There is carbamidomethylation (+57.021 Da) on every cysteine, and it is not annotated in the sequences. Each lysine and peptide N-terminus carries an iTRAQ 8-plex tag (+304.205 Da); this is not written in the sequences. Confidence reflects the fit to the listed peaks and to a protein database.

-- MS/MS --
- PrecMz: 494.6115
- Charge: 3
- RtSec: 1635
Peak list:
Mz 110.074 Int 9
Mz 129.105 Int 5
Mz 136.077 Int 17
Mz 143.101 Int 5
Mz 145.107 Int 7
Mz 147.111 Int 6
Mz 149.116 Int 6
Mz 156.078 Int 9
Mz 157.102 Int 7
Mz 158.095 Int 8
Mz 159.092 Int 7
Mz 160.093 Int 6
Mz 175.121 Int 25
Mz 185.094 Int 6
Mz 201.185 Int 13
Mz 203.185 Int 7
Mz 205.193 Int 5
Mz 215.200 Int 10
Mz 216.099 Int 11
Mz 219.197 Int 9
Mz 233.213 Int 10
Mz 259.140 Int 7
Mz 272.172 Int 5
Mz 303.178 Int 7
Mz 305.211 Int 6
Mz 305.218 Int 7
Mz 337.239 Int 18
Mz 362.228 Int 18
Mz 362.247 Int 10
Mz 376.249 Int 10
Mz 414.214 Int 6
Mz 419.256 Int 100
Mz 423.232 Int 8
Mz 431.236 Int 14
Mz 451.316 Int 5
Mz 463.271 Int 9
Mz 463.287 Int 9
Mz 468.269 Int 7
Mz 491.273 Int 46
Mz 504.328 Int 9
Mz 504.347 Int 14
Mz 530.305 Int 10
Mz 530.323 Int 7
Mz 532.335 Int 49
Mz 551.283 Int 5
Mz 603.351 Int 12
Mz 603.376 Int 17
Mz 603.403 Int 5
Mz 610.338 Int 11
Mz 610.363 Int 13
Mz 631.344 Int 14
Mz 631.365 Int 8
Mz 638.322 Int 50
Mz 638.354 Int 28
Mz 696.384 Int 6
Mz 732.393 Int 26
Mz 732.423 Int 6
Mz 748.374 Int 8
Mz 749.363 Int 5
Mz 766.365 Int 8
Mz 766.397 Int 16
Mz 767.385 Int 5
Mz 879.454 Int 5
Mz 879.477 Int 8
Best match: NIAIQSQFTR
Assignment confidence: very likely, 90%
Formula: C58[13C]7H108N19[15N]O19 | Calculated monoisotopic mass: 1480.8305 Da | Measured neutral mass: 1480.813 Da
Interpreted peaks:
* 158.10 = y1-NH3
* 175.12 = y1
* 216.10 = internal QS
* 259.14 = y2-NH3
* 305.21 = tag ion
* 419.26 = b1
* 423.23 = y3
* 431.24 = y7-H2O++
* 504.35 = a2
* 532.34 = b2
* 551.28 = y4
* 603.38 = b3
* 638.32 = y5
* 748.37 = y6-H2O
* 749.36 = y6-NH3
* 766.40 = y6
* 879.48 = y7

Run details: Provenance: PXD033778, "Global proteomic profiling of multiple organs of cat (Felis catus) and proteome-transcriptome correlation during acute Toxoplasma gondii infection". The sample analysed here came from Felis catus. Conditions of this sample: time: 7 days post-infection. Cleaved with trypsin. MS/MS acquired on TripleTOF 5600.